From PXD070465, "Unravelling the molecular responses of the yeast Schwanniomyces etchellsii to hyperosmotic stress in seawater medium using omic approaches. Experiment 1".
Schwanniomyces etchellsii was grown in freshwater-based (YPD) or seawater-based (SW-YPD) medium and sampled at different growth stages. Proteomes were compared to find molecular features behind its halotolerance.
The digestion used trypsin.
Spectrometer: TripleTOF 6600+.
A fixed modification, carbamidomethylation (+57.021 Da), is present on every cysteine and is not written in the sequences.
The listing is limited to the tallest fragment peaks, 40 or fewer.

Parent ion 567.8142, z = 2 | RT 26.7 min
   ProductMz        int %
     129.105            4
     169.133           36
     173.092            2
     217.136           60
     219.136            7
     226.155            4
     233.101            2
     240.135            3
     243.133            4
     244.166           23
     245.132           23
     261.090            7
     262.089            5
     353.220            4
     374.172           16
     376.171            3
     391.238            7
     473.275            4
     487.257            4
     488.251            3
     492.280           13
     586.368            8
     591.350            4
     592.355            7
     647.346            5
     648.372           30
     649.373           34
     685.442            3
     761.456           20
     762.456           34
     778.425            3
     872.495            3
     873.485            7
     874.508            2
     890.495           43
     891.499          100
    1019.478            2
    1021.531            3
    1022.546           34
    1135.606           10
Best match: LMELGVTFPK, firm, 99%
Mods: none | Calculated monoisotopic mass: 1133.6155 Da | Matched intensity: 46% | Backbone bonds with an ion: 8 of 9 | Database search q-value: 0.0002
Matched peaks:
a2 217.136
y2-H2O 226.155
internal EL 243.133
y2 244.166
b2 245.132
internal ME 261.090
b3 374.172
y3 391.238
b4 487.257
y4 492.280
y5 591.350
y6 648.372
y7 761.456
y8-H2O 872.495
y8-NH3 873.485
y8 890.495
y9 1021.531